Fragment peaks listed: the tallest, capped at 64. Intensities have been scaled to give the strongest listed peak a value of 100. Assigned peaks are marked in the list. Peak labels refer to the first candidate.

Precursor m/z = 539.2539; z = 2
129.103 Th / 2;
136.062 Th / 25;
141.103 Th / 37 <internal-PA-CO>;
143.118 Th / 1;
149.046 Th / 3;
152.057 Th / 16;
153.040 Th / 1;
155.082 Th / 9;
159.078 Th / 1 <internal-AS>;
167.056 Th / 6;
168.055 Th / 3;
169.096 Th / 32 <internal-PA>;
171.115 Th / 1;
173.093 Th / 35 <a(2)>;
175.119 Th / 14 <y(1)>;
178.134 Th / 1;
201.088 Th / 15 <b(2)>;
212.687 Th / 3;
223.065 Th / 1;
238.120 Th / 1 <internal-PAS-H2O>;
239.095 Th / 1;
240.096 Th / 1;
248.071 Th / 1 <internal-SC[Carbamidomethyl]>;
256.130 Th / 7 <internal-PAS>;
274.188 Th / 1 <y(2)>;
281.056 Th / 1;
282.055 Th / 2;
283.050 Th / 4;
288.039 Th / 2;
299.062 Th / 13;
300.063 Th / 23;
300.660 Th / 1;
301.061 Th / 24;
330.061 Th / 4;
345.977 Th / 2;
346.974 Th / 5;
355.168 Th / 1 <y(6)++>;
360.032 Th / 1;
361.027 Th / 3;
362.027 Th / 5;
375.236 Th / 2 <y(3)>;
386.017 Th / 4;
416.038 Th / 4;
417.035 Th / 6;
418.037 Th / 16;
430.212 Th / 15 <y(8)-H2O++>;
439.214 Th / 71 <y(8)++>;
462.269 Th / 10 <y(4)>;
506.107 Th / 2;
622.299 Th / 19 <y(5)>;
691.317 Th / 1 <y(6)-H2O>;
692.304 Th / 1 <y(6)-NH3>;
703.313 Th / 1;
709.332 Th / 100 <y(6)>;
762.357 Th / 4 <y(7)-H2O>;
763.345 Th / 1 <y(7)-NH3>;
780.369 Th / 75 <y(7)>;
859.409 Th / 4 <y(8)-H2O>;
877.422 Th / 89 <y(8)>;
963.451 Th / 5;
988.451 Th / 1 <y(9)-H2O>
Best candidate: AEPASC[Carbamidomethyl]STVR
Probability correct: 99%
Next best: none
Monoisotopic mass: 1076.4921 Da
Error: +1.1 ppm
Backbone bonds with an ion: 8 of 9
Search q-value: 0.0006
Protein: Hypothetical glycine betaine/L-proline ABC transporter, periplasmic glycine betaine-binding protein (BruAb1_1566, Q57BU2)
Position in protein: 32-41
Protein's organism: Brucella abortus
Peptide ends: one end was not made by the enzyme
Order not fixed by the main ion series: A1-E2

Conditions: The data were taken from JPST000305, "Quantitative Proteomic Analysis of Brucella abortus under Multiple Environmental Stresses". Source species: Brucella abortus. The sample: strain: 104-M; material: cells. Cleavage enzyme: trypsin. Mass spectrometer: Q Exactive.